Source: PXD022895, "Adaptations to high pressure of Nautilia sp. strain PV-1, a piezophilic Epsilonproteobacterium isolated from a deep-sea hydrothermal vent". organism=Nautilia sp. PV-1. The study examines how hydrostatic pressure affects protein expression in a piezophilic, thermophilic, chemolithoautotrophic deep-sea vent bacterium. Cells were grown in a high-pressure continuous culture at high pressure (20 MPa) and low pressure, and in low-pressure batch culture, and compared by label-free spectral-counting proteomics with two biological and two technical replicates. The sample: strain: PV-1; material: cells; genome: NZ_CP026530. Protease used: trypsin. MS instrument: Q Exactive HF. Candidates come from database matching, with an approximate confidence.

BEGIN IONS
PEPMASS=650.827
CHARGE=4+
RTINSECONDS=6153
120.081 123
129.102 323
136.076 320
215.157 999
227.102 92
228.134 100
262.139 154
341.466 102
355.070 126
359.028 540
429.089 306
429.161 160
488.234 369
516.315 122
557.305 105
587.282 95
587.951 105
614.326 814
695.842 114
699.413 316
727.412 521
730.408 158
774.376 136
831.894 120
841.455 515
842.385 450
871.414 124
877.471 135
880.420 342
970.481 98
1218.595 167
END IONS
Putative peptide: ARESLGLNPDTDIFTKPEQPEDK 0.99
Matched intensity: 63% | Backbone bonds with an ion: 11 of 22 | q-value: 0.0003
Ion assignments: 120.081 (imm. F) | 129.102 (y1-H2O) | 227.102 (internal-PE) | 228.134 (internal-LN) | 262.139 (y2) | 429.161 (internal-PDTD) | 488.234 (y4) | 557.305 (b5) | 587.282 (y15^3+) | 614.326 (b6) | 699.413 (a7) | 727.412 (b7) | 774.376 (y13^2+) | 831.894 (y14^2+) | 841.455 (b8) | 842.385 (y7) | 871.414 (y15-H2O^2+) | 880.420 (y15^2+) | 970.481 (y8) | 1218.595 (y10)